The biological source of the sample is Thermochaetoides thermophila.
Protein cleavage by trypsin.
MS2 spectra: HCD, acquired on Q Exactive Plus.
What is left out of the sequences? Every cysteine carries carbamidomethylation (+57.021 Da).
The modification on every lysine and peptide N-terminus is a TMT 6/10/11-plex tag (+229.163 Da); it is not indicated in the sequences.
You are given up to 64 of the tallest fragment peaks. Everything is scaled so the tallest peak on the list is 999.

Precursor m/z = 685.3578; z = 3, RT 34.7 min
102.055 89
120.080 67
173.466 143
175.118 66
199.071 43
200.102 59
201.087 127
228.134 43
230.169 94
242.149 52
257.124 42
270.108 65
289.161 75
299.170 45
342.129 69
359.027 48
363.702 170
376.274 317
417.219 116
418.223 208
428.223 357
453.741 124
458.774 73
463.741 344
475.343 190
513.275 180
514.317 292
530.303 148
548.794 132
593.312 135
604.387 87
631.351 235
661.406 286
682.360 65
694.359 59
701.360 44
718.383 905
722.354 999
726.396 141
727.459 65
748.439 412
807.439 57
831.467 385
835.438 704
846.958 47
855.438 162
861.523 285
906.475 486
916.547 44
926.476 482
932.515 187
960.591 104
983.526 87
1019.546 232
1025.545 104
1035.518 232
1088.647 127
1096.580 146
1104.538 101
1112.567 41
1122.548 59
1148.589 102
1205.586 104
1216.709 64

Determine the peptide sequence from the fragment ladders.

The neutral mass calculated from the precursor m/z 685.3578 and charge 3+ is 2053.052 Da.

Here is the y series, read from the C-terminus and starting from water plus a proton (19.018):
y1 175.118: +156.100 = R
y2 289.161: +114.043 = N
y3 417.219: +128.058 = Q
y4 530.303: +113.084 = L/I
y5 631.351: +101.048 = T
y6 718.383: +87.032 = S
y7 831.467: +113.084 = L/I
y8 932.515: +101.048 = T
y9 1019.546: +87.031 = S
y10 1148.589: +129.043 = E
Last y ion to MH+: 905.47 = a stretch that the mass alone does not identify

Stepping through the b ions from the N-terminus, beginning from a proton (1.007):
b? 593.312: +592.305 = a stretch that the mass alone does not identify
b? 722.354: +129.042 = E
b? 835.438: +113.084 = L/I
b? 906.475: +71.037 = A
b? 1035.518: +129.043 = E
b? 1122.548: +87.030 = S

Combined: {592.305}ELAESTLSTLQNR. These steps give only the mass of each gap. L is written for L/I.

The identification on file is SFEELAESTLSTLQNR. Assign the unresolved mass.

592.305 Da is (tmt)-SFE, whose residues add up to 592.306.
The whole peptide comes to 2053.053 Da, against 2053.052 measured.

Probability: 0.99
Peak labels: 102.055 = immonium E; 120.080 = immonium F; 175.118 = y1; 201.087 = int. AE; 230.169 = tag ion; 242.149 = int. LQ; 289.161 = y2; 417.219 = y3; 513.275 = y4-17; 530.303 = y4; 593.312 = b3; 631.351 = y5; 694.359 = a4; 701.360 = y6-17; 718.383 = y6; 722.354 = b4; 807.439 = a5; 831.467 = y7; 835.438 = b5; 906.475 = b6; 932.515 = y8; 1019.546 = y9; 1035.518 = b7; 1104.538 = b8-18; 1122.548 = b8; 1148.589 = y10; 1205.586 = b9-18